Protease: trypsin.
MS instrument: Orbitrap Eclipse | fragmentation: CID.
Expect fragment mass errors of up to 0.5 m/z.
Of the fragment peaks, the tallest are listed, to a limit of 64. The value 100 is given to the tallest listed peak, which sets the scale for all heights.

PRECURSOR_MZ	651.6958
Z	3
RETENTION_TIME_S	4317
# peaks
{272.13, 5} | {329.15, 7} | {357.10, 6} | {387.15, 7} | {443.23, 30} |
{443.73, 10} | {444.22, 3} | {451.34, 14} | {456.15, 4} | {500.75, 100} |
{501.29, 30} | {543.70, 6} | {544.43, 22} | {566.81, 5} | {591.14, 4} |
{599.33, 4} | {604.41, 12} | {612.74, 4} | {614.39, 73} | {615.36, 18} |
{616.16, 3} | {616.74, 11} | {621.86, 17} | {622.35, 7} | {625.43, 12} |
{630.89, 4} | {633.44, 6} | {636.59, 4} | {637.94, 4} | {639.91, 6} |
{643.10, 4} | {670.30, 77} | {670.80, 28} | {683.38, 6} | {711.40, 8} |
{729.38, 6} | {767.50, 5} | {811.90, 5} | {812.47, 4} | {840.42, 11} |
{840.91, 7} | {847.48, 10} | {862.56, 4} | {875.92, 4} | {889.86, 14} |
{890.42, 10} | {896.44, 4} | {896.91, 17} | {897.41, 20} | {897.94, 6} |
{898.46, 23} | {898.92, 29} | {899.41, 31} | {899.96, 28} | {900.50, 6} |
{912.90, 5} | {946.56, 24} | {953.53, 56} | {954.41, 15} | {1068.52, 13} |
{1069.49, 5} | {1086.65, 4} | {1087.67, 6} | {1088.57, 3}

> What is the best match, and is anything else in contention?
(+304.21)-SLVYADDRDGLLGVR
Estimated probability: 0.99

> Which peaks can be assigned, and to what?
y_8++ 443.23
y_9++ 500.75
b_3 604.41
y_6 614.39
y_6 iso1 615.36
b_9++ 670.30
y_7 729.38
b_4 767.50
b_12++ 811.90
b_13++ 840.42
b_14++ 889.86
b_6 953.53
b_6 iso1 954.41
b_7 1068.52
b_7 iso1 1069.49